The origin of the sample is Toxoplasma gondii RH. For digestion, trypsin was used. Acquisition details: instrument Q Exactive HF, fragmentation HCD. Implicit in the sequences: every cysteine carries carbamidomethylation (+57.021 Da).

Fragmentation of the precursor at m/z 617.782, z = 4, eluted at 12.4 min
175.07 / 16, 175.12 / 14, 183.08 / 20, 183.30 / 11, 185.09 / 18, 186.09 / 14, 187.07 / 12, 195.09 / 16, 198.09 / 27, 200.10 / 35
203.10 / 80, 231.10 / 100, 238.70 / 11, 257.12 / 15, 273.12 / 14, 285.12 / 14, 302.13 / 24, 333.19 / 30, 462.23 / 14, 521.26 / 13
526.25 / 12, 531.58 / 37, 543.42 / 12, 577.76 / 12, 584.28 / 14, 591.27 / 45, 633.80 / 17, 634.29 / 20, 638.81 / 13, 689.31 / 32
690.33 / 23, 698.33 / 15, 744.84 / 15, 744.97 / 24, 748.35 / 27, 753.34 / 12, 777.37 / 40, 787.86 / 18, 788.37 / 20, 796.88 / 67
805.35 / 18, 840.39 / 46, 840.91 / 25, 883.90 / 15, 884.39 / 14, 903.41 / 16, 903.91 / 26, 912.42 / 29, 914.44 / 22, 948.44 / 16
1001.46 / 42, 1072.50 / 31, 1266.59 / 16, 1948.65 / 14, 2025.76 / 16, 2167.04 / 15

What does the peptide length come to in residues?
It contains 25 residues.

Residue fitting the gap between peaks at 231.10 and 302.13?
Observed difference: 71.03. Matching residue: alanine (A). Residue mass: 71.04.

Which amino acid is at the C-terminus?
The residue is arginine (R).

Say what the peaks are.
y1 +R = 175.12; y3 +TG = 333.19; y4 +E = 462.23; y5 +E = 591.27; y6 +V = 690.33; y7 +S = 777.37; y8 +H = 914.44; y9 +S = 1001.46; y10 +A = 1072.50; y12 +GH = 1266.59; y12^2 = 633.80; y14^2 +TQ = 748.35; y15^2 +P = 796.88; y15^3 = 531.58; y16^2 +S = 840.39; y17^2 +S = 883.90; y18^2 +G = 912.42; b2 +TE = 231.10; b3 +A = 302.13; y13-17^2 = 689.31; y15-18^2 = 787.86; y15-17^2 = 788.37; y18-18^2 = 903.41; y18-17^2 = 903.91; a2 = 203.10; int(SS) = 175.07; int(SP) = 185.09; int(QG) = 186.09; int(GH) = 195.09; int(AQ) = 200.10; int(AQG) = 257.12; int(QGS) = 273.12; y12^2 iso1 = 634.29

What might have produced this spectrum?
TEAQGSAGSSPTQGHASHSVEETGR
Conf.: very high

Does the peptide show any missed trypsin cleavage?
None present.

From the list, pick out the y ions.
y1, y3, y4, y5, y6, y7, y8, y9, y10, y12, y14, y15, y16, y17 and y18.

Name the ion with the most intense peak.
m/z 231.10 is identified as b2, representing the first 2 residues (TE), charge 1+.

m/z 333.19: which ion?
Identity of m/z 333.19: y3 - the last 3 residues (TGR), charge 1+.